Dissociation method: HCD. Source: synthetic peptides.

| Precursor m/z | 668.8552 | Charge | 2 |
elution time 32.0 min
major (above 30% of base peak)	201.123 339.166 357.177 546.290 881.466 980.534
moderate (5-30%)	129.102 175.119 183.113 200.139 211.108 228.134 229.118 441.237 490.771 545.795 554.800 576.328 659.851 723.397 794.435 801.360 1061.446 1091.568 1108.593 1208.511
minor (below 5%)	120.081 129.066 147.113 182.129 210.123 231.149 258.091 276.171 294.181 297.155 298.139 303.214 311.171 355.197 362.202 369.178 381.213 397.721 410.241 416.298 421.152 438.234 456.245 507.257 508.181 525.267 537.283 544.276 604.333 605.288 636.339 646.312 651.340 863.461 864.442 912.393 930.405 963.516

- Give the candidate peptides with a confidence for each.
  EVQVSAFC(+57.02)LKR
How sure: 99%

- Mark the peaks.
  175.119  y1
303.214  y2
416.298  y3
576.328  y4
723.397  y5
362.202  y5++
794.435  y6
397.721  y6++
881.466  y7
441.237  y7++
980.534  y8
490.771  y8++
1108.593  y9
554.800  y9++
604.333  y10++
229.118  b2
357.177  b3
456.245  b4
863.461  y7-H2O
864.442  y7-NH3
963.516  y8-NH3
1091.568  y9-NH3
545.795  y9-H2O++
546.290  y9-NH3++
211.108  b2-H2O
339.166  b3-H2O
438.234  b4-H2O
525.267  b5-H2O
201.123  a2
659.851  precursor-H2O++
200.139  int VQ-CO
228.134  int VQ
120.081  F immonium

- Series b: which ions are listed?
  b2, b3 and b4.

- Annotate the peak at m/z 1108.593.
  The annotation at m/z 1108.593 is y9, which stands for the last 9 residues (QVSAFCLKR), charge 1+.

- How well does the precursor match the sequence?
  Theoretical m/z 668.8557; mass error -0.8 ppm.